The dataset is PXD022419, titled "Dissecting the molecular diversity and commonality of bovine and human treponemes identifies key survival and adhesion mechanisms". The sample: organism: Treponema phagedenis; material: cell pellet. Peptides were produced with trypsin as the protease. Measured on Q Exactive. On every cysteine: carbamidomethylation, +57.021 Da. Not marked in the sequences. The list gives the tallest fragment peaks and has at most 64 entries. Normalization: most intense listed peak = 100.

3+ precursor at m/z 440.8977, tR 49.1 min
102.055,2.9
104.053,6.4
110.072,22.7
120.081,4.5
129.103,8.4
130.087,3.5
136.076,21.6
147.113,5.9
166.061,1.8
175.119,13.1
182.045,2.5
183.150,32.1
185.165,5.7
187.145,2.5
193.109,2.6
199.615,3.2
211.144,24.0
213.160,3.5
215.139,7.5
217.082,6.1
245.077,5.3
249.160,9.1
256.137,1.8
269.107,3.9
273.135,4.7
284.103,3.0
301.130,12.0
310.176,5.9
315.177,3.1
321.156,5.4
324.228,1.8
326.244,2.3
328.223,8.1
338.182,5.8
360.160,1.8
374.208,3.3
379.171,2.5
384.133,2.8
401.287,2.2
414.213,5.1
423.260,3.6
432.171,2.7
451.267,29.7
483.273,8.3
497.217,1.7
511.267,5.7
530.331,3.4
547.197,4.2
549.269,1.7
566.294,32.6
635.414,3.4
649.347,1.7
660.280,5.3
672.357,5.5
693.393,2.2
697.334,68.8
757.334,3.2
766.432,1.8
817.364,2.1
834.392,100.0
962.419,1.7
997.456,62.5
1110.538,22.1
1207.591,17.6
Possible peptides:
1. LPLYHMDIYR [99%]
Modifications: none; Monoisotopic mass: 1319.6696 Da; Error: +1.2 ppm; Bond coverage: 9 of 9; Protein match: tRNA threonylcarbamoyladenosine biosynthesis protein TsaE (tsaE, A0A0B7GSJ9)
Explained peaks:
104.053: M immonium
110.072: H immonium
136.076: Y immonium
175.119: y1
183.150: a2
211.144: b2
269.107: int(HM)
273.135: int(YH-CO)
301.130: int(YH)
321.156: y2-NH3
324.228: b3
338.182: y2
360.160: int(MDI)
374.208: int(PLY)
384.133: int(HMD)
414.213: int(LYH)
432.171: int(YHM)
451.267: y3
497.217: int(HMDI)
511.267: int(PLYH)
547.197: int(YHMD)
549.269: y4-NH3
566.294: y4
697.334: y5
757.334: int(PLYHMD)
817.364: y6-NH3
834.392: y6
997.456: y7
1110.538: y8
1207.591: y9